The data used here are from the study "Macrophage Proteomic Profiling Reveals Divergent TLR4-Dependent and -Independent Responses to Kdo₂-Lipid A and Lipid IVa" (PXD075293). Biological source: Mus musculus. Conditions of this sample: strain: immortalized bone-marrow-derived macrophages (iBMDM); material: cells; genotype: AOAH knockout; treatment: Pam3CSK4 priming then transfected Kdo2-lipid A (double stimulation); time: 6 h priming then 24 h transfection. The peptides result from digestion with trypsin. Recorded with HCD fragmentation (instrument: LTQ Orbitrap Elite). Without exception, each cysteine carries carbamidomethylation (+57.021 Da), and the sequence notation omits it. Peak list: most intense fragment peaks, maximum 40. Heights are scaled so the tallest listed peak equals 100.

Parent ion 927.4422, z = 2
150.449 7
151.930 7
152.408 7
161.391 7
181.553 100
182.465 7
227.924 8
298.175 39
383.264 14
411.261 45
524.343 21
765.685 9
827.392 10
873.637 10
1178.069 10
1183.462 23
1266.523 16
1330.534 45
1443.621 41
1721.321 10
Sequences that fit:
#1 SPLIIFSDCNM(ox)ENAVK	0.90
Elemental formula: C79H128N20O27S2
Monoisotopic mass: 1852.8699 Da
Precursor error: -0.0 ppm
Intensity explained: 52%
Backbone bonds with an ion: 4 of 15
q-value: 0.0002
Protein: 4-trimethylaminobutyraldehyde dehydrogenase (Aldh9a1, Q9JLJ2)
Observed mass: 1852.870 Da
Interpreted peaks:
1183.46 y10
1330.53 y11
1443.62 y12
298.18 b3
411.26 b4
524.34 b5
383.26 a4